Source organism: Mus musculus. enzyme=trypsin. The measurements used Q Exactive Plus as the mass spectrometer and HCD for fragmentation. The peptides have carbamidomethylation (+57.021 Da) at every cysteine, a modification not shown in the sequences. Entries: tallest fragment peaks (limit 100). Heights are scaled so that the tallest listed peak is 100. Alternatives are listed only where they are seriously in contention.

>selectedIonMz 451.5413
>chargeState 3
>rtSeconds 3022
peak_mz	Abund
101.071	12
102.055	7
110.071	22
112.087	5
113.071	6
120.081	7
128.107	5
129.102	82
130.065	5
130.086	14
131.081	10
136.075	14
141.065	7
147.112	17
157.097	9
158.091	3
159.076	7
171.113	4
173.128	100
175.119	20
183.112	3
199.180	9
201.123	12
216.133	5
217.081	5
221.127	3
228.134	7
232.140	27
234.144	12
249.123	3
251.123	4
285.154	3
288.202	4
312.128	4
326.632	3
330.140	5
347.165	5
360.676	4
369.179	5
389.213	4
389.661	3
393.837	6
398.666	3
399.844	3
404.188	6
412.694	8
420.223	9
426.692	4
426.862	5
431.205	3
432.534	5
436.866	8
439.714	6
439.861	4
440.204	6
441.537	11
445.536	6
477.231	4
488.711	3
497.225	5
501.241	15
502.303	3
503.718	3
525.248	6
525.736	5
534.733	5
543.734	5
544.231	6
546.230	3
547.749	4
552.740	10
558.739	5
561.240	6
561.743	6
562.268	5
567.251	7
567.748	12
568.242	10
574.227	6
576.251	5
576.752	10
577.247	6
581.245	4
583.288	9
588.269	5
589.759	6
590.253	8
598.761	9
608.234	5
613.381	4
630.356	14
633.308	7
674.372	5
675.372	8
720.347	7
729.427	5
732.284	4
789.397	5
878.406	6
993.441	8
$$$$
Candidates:
1. GVQVETISPGDGR + a calcium ion in place of two protons (+37.947 Da) (site open), good, 90%
Source protein: Peptidyl-prolyl cis-trans isomerase FKBP1A (Fkbp1a, P26883); Residues: 2-14
Assigned peaks:
a2	129.102
y2	232.140
y1	175.119
y5	501.241
immonium Q	101.071
y11^2	598.761
b2	157.097
y11-NH3^2	590.253
y11-H2O^2	589.759
y4	404.188
precursor-H2O^3	445.536
y6	588.269
y10^2	534.733
y3-NH3	330.140
immonium R-NH3	112.087
y3	347.165
y12^3	432.534
y5^2	251.123
b3	285.154
y1-NH3	158.091